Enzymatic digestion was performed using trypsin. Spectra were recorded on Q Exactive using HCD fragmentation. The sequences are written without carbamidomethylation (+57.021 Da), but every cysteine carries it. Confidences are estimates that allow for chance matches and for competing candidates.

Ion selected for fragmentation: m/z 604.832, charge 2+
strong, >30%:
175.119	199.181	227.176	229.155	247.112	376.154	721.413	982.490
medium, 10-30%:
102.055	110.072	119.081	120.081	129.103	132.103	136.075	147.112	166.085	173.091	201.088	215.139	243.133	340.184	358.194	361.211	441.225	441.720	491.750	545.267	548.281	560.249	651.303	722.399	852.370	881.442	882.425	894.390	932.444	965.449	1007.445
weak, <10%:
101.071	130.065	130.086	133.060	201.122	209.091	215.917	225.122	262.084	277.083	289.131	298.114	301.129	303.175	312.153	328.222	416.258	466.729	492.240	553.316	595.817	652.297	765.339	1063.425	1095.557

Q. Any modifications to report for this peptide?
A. No modifications to list.

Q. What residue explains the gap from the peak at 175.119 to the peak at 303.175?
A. The gap equals 128.056 and corresponds to glutamine (Q), which has a residue mass of 128.059.

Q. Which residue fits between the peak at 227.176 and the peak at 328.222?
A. That is a gap of 101.046, so it matches threonine (T) (residue mass 101.048).

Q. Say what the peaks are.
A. 101.071 Q immonium, 110.072 H immonium, 175.119 y1, 199.181 a2, 215.139 internal LT, 227.176 b2, 262.084 internal TC, 303.175 y2, 328.222 b3, 361.211 y6^2, 416.258 y3, 441.225 y7^2, 491.750 y8^2, 548.281 y9^2, 553.316 y4, 595.817 parent-H2O^2, 721.413 y6, 881.442 y7, 965.449 y8-NH3, 982.490 y8, 1095.557 y9

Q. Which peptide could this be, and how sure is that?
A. ILTCPAHLQR - almost certain, 99%